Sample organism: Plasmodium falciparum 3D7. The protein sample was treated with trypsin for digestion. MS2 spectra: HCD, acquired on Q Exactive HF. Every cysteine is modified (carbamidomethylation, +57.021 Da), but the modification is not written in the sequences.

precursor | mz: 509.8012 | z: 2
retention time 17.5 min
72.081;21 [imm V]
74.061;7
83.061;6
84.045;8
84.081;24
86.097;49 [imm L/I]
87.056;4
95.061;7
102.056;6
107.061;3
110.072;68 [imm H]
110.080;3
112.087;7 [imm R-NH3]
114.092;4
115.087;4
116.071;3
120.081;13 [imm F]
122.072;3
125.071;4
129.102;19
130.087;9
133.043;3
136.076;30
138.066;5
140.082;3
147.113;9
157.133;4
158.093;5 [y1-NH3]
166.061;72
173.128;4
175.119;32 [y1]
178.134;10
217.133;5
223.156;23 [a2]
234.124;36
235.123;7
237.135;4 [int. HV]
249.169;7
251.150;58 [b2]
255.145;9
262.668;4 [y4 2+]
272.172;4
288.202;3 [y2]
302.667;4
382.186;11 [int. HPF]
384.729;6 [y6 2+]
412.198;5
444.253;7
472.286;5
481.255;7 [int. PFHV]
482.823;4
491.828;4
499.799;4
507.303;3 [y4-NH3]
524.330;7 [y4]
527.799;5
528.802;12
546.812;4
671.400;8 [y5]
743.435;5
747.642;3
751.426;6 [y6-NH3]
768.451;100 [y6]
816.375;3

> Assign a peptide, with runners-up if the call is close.
IHPFHVLR [almost certain]

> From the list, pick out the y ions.
y1, y2, y4, y5 and y6.

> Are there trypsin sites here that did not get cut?
No site was missed.

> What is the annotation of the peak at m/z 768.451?
Peak at m/z 768.451, assigned y6: the last 6 residues (PFHVLR), charge 1+.